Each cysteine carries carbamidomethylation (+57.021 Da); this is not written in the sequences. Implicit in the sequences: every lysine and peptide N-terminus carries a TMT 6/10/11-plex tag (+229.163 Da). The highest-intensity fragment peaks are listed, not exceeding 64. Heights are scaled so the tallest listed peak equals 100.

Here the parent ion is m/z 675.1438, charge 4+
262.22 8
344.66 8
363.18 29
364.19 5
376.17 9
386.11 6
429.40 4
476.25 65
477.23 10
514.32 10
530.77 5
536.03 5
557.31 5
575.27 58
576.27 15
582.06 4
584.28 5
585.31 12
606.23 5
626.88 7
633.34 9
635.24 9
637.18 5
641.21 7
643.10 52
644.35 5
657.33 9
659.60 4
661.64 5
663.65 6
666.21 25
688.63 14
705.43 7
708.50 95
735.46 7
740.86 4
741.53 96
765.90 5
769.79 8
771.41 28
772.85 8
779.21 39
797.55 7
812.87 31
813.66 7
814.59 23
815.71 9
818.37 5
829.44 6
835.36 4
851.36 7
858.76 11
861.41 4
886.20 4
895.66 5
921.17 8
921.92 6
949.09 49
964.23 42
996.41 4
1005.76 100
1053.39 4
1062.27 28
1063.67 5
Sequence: NVAAGEPISVLHPLPDGLLVLTSR
Confidence: 99%
Modified residues: only the fixed ones
Elemental formula: C119[13C]4H206N31[15N]O35
Theoretical neutral mass: 2696.5428 Da
Intensity explained: 50%
Backbone bonds with an ion: 11 of 23
Measured neutral mass: 2696.546 Da
Order taken from the database: N1-A3, G5-E6, P7-V10, L11-L14, P15-G17, S23-R24
Ions assigned: 262.22 is y2, 344.66 is y6(2+), 363.18 is y3, 364.19 is y3 13C, 476.25 is y4, 477.23 is y4 13C, 514.32 is b3, 575.27 is y5, 576.27 is y5 13C, 585.31 is b4, 643.10 is y18(3+), 765.90 is y14(2+), 771.41 is b6, 814.59 is b14(2+), 949.09 is b17(2+), 964.23 is y18(2+), 1005.76 is b18(2+), 1062.27 is b19(2+)

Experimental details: Sample source (organism): Paratrimastix pyriformis. Sample conditions: material: cells; tmt channels: differential centrifugation subcellular fractions (LOPIT). Protease for the digest: trypsin. The instrument in this experiment was Orbitrap Fusion; ions were fragmented by CID. MS2 resolution: low (0.5 m/z tolerance).